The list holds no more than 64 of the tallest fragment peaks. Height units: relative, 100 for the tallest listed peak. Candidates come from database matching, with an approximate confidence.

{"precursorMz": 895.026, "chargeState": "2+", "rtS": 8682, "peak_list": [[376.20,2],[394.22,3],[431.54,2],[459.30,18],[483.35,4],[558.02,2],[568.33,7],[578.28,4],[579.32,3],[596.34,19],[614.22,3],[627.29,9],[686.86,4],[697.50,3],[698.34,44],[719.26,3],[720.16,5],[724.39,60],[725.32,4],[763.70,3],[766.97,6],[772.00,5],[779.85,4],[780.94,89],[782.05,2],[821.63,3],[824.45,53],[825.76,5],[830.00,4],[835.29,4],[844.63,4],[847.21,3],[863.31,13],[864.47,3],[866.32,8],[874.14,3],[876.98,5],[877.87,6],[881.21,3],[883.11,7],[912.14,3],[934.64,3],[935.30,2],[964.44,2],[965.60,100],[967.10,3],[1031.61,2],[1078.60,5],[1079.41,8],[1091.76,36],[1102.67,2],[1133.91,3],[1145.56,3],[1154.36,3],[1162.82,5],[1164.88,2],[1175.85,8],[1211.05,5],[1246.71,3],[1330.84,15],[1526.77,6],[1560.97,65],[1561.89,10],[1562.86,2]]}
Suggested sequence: (tmt)-SAAPAAPAVPITNGLPL - good, 90%
Mods: a TMT 6/10/11-plex tag on the N-terminus; Chemical formula: C79[13C]4H138N19[15N]O23; Backbone bonds with an ion: 6 of 16; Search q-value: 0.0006; Taxon: Paratrimastix pyriformis; Measured neutral mass: 1788.037 Da
Marked peaks: [(459.30, "b3"), (596.34, "y6-H2O"), (614.22, "y6"), (627.29, "b5"), (698.34, "b6"), (824.45, "y8"), (965.60, "b9"), (1091.76, "y11"), (1162.82, "y12"), (1175.85, "b11"), (1330.84, "y14"), (1560.97, "b15"), (1561.89, "b15 M+1")]

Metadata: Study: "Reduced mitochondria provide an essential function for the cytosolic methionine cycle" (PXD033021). The sample material stems from Paratrimastix pyriformis. Sample conditions: material: cells; tmt channels: differential centrifugation subcellular fractions (LOPIT). Digestion enzyme: trypsin. Instrument used: Orbitrap Fusion. Fragmentation used: CID. Fragment m/z values are accurate only to about 0.5.